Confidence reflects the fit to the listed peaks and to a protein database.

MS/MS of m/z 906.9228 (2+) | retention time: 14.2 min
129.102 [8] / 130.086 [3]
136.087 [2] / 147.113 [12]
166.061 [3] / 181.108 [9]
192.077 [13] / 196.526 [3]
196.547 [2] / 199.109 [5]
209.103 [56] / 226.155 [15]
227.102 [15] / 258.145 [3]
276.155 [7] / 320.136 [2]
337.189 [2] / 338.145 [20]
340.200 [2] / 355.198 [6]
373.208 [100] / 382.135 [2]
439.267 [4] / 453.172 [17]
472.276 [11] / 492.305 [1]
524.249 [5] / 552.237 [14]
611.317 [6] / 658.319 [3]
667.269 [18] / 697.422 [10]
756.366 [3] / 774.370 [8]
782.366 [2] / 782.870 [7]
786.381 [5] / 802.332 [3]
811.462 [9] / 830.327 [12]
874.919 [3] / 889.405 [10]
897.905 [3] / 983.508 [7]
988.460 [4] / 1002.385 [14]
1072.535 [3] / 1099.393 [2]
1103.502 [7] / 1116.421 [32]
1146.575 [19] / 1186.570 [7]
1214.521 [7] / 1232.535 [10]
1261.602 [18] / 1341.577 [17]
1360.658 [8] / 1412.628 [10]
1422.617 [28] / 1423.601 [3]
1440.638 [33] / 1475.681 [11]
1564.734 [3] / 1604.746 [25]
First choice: AHEDVDYGDNPKVPEK (0.99)
Modified residues: none
Calculated monoisotopic mass: 1811.8326 Da
Share of listed intensity explained: 83%
Cleavages seen: 12 of 15
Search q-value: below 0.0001
From protein: Piwi domain-containing protein (SMACR_08605, A0A8S8ZP79)
Position in protein: 865-880
Organism: Sordaria macrospora
Order taken from the database: A1-H2, G8-D9, P11-K12
Interpreted peaks:
  373.208 y3
  209.103 b2
  1440.638 b13
  1116.421 b10
  1422.617 b13-H2O
  1604.746 y14
  338.145 b3
  1146.575 y10
  667.269 b6
  1261.602 y11
  1341.577 b12
  453.172 b4
  226.155 int PK
  227.102 int PE
  1002.385 b9
  552.237 b5
  830.327 b7
  147.113 y1
  472.276 y4
  1475.681 y13
  697.422 y6
  811.462 y7
  181.108 a2
  1360.658 y12
  129.102 y1-H2O
  276.155 y2
  983.508 y9
  355.198 y3-H2O
  199.109 int PE-CO
  524.249 a5
  439.267 int NPKV
  1423.601 b13-NH3
  897.905 precursor-H2O 2+
  258.145 y2-H2O
  130.086 y1-NH3
  802.332 a7
  1099.393 b10-NH3
  320.136 b3-H2O
  340.200 int NPK
  382.135 int HED

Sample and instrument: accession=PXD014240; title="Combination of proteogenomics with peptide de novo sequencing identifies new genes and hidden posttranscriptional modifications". Organism: Sordaria macrospora. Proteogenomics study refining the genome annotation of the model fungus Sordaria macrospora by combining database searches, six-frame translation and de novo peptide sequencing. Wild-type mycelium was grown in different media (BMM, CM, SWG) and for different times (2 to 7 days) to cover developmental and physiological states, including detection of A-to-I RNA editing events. Sample details: strain: R19027 (wild type); genotype: wild type; genome: PRJNA391581; material: mycelium; time: 7 days; medium: BMM liquid medium; method: trypsin digestion, pH 8. enzyme=trypsin.